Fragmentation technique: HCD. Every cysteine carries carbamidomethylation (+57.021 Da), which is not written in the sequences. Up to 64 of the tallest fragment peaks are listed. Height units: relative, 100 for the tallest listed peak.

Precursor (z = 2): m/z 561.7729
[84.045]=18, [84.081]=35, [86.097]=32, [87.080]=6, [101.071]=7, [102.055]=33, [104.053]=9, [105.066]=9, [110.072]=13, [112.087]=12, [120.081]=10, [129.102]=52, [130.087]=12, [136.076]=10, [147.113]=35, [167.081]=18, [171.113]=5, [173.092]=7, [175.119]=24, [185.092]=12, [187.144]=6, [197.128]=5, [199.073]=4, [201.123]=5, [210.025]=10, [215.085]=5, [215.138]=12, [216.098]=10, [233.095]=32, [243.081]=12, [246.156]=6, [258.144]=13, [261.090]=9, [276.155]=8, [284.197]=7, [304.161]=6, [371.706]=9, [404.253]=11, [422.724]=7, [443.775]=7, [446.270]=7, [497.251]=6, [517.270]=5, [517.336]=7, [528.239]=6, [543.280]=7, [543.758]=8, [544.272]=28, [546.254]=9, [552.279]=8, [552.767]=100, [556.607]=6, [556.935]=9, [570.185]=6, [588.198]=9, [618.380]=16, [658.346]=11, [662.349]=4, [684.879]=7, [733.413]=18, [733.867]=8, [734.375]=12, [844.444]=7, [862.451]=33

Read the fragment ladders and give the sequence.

The neutral mass calculated from the precursor m/z 561.7729 and charge 2+ is 1121.531 Da.

y-ion ladder, read starting at the C-terminus, from H2O plus a proton (19.018):
y1 147.113: +128.095 = K
y2 276.155: +129.042 = E
y3 404.253: +128.098 = K
y4 517.336: +113.083 = L/I
y5 618.380: +101.044 = T
y6 733.413: +115.033 = D
y7 862.451: +129.038 = E
Whole peptide (MH+) minus the last y ion: 260.09 = perhaps E + M (order unknown)

What the steps support is <gap 260.09>EDTLKEK; they leave the rest open. L is written for L/I.

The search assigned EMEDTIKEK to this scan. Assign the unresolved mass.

260.09 Da is EM, whose residues add up to 260.083.
Peptide mass: 1121.527 Da (calculated).

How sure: secure, 99%
Peak identities:
y1 147.113
y2 276.155
y3 404.253
y4 517.336
y5 618.380
y6 733.413
y7 862.451
y8++ 497.251
b2 261.090
y1-H2O 129.102
y1-NH3 130.087
y2-H2O 258.144
y7-H2O 844.444
y7-H2O++ 422.724
b2-H2O 243.081
b5-H2O 588.198
a1 102.055
a2 233.095
precursor-H2O++ 552.767
internal TI-CO 187.144
internal TI-H2O 197.128
internal TI 215.138
immonium E-H2O 84.045
immonium K-NH3 84.081
immonium L/I 86.097
immonium M 104.053